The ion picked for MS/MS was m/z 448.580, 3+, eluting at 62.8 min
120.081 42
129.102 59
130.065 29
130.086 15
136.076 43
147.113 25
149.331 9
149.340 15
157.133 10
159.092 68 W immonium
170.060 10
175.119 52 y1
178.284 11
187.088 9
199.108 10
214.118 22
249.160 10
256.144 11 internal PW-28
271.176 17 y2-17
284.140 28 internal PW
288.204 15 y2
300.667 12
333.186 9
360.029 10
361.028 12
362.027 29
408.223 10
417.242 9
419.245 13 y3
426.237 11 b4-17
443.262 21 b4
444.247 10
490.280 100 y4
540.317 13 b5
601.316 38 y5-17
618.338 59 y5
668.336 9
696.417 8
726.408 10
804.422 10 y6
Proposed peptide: KNSIPWQAMLR 99%
Monoisotopic mass: 1342.7180 Da
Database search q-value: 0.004
Precursor neutral mass: 1342.718 Da
Specificity: one end was not made by the enzyme
Order taken from the database: K1-I4

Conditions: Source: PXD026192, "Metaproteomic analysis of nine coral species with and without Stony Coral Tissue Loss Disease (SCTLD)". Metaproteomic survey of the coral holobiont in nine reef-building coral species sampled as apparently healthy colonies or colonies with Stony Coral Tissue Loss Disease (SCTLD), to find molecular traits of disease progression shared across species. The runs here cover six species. Sample details: organism: Pseudodiploria clivosa; material: coral nubbin (tissue with skeleton). Cleaved with trypsin. Mass spectrometer: Orbitrap Fusion Lumos.